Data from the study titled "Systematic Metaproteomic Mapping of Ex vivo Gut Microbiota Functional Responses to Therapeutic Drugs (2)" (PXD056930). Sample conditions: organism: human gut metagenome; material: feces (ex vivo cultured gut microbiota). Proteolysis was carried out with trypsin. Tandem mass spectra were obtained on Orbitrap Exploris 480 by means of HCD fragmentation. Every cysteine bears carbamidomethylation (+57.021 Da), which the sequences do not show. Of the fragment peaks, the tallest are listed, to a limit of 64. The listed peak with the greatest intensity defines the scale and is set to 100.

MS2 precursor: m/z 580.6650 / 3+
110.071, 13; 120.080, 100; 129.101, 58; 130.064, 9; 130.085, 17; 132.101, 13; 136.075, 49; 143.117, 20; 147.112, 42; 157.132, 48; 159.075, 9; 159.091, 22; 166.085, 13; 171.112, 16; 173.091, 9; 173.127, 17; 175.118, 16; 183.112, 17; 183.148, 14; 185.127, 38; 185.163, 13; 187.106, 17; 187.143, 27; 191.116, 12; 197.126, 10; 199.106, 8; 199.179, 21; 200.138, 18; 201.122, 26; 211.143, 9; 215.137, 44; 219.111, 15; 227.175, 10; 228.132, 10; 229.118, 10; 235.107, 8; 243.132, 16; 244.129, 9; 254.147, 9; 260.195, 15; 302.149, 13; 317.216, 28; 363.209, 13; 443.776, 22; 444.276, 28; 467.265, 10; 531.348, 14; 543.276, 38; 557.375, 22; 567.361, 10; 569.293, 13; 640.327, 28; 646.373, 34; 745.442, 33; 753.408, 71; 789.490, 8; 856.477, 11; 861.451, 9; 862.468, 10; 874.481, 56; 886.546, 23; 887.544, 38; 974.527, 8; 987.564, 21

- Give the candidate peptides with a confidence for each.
  1. ALKDDPLIEVDTIGLK: confident

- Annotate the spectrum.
  y1 = 147.112; y2 = 260.195; y3 = 317.216; y5 = 531.348; y6 = 646.373; y7 = 745.442; y8 = 874.481; y9 = 987.564; b2 = 185.127; b5 = 543.276; b6 = 640.327; b7 = 753.408; y1-H2O = 129.101; y1-NH3 = 130.085; y8-H2O = 856.477; a2 = 157.132

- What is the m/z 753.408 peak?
  It is b7 at m/z 753.408: the first 7 residues (ALKDDPL), charge 1+.

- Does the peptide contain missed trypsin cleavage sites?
  Missed after K3; count 1.